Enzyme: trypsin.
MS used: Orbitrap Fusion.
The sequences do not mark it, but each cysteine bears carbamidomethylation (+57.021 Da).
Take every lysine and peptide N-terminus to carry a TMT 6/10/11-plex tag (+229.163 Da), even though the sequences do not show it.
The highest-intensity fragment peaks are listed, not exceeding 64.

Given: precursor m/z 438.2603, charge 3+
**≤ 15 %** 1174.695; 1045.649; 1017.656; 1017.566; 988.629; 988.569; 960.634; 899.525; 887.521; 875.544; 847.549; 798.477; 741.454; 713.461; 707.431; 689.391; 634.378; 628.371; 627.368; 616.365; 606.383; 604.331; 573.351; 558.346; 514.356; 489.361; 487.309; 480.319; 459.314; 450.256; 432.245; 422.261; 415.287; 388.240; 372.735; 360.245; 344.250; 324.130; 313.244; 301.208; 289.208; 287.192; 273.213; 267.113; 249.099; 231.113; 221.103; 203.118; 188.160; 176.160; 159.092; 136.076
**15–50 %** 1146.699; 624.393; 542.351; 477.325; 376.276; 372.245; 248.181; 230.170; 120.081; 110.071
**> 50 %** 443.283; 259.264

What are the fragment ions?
[(376.276, "y1"), (477.325, "y2"), (624.393, "y3"), (301.208, "b1"), (372.245, "b2"), (443.283, "b3"), (542.351, "b4"), (689.391, "b5"), (459.314, "y2-H2O"), (606.383, "y3-H2O"), (707.431, "y4-CH4SO"), (273.213, "a1"), (344.250, "a2"), (415.287, "a3"), (514.356, "a4"), (120.081, "immonium F"), (230.170, "cleaved tag")]

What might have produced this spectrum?
AAAVM[Oxidation]FTK
Match probability: 99%

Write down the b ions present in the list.
b1, b2, b3, b4 and b5.

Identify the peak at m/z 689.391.
The annotation at m/z 689.391 is b5, which stands for the first 5 residues (AAAVM), charge 1+.

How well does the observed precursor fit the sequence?
Error in ppm: -2.7 (calculated m/z 438.2615).

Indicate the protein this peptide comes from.
2,3-dihydro-2,3-dihydroxybenzoate dehydrogenase (dhbA, P39071), residues 162 to 169.